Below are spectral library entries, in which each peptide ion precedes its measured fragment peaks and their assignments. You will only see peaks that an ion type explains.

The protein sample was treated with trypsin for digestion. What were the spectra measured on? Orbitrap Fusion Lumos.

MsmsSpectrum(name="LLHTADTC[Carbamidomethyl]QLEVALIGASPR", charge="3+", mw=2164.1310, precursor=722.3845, peak_mz=np.array([101.070,110.071,175.119,201.123,229.117,243.133,255.145,272.171,289.097,342.178,359.203,430.241,487.262,600.346,651.343,713.431,752.388,784.468,883.537,912.425,1012.484,1012.575,1040.479,1153.568,1254.608,1282.605,1381.666]), abundance=np.array([63,59,55,89,49,117,129,101,49,59,109,105,999,593,53,465,103,520,244,93,59,269,703,305,75,540,83]), assignment=["immonium Q","immonium H","y1+","EV-CO internal","EV internal","LE internal","y2-NH3+","y2+","C[Carbamidomethyl]Q internal","y3-NH3+","y3+","y4+","y5+","y6+","b6+","y7+","b7+","y8+","y9+","b8+","a9+","y10+","b9+","b10+","a11+","b11+","b12+"])
Probability: 0.99